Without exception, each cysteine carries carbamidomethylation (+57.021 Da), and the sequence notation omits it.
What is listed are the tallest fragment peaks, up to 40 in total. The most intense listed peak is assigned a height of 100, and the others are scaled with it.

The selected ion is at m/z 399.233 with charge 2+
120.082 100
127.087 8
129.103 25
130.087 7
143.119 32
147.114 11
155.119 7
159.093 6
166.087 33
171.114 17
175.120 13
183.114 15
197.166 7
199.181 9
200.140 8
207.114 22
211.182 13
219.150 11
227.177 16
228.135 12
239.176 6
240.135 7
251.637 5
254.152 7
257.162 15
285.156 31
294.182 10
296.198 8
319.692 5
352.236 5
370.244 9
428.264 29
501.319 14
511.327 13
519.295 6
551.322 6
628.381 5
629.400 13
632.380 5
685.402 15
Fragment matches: 120.082 imm. F; 129.103 y1-H2O; 130.087 y1-NH3; 147.114 y1; 219.150 a2; 551.322 y5; 632.380 y6-H2O
Peptide: FVFVASK (prob. 0.85)
Chemical formula: C40H60N8O9
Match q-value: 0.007
Stretches of unproven order: F1-V2, F3-S6

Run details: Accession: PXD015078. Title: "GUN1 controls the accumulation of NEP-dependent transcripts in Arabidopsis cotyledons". Sample origin: Arabidopsis thaliana. Conditions of this sample: strain: Col-0; genotype: wild type; material: seedlings (cotyledons); treatment: none (no lincomycin); time: 6 days after sowing; extract: soluble protein fraction. Protein digestion was performed with trypsin. These spectra were measured on Q Exactive.